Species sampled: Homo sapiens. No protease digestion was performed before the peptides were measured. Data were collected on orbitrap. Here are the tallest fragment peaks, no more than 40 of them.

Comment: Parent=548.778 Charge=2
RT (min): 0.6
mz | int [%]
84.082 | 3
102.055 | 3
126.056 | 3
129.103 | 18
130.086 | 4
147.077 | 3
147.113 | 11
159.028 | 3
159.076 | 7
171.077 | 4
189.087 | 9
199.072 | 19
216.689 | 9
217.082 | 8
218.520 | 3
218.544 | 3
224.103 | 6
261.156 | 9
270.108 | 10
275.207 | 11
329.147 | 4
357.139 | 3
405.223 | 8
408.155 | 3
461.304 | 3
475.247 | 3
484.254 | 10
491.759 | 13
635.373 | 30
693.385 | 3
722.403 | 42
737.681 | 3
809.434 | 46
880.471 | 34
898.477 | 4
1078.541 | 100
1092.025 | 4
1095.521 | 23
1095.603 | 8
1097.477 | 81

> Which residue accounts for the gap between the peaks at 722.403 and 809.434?
The observed gap, 87.031, agrees with the residue mass of serine (S), 87.032.

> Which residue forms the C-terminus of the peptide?
Residue: lysine (K).

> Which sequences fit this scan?
* ESASSSSSVKK	high

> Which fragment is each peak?
- y8, 809.434
- y7, 722.403
- y9, 880.471
- y6, 635.373
- b2-H2O, 199.072
- y1-H2O, 129.103
- y2, 275.207
- y1, 147.113
- b3-H2O, 270.108
- y10^2, 484.254
- a2, 189.087
- b2, 217.082
- y8^2, 405.223
- int(SA), 159.076
- y1-NH3, 130.086
- b4-H2O, 357.139
- immonium K-NH3, 84.082
- a1, 102.055
- y4, 461.304
- y10-H2O^2, 475.247

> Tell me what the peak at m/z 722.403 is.
mz=722.403; ion=y7; description=the last 7 residues (SSSSVKK), charge 1+